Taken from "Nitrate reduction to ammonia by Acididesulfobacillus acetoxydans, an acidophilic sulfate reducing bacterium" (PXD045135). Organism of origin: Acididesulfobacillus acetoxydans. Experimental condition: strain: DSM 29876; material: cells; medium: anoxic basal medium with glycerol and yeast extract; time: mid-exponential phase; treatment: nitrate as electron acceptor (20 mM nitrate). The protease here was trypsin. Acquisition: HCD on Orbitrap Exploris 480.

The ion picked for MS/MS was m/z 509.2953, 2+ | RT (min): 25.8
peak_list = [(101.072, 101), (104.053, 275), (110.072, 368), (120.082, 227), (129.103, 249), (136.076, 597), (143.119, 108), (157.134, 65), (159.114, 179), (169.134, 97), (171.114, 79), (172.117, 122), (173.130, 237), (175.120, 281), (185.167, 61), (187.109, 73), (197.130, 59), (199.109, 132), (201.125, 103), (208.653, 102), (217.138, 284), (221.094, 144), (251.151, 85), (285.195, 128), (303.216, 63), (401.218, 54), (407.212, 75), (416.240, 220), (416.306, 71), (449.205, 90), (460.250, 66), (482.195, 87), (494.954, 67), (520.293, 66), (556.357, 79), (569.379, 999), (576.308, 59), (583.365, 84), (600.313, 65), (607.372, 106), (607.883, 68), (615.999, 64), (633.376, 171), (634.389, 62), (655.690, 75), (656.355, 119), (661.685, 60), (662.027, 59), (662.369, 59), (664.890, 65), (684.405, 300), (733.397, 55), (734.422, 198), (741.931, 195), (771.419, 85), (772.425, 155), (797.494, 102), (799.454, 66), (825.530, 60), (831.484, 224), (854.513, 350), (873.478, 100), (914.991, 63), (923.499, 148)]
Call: YGIDPALIR (0.98)
Chemical formula: C47H76N12O13 | Calculated monoisotopic mass: 1016.5655 Da | Explained intensity: 32% | Protein: Lytic transglycosylase catalytic (DEACI_0242, A0A8S0X709) | Protein positions: 103-111 | Organism: Acididesulfobacillus acetoxydans
Fragment annotation:
  175.120 y1
  569.379 y5
  285.195 y5^2
  684.405 y6
  797.494 y7
  854.513 y8
  221.094 b2
  449.205 b4
  136.076 imm Y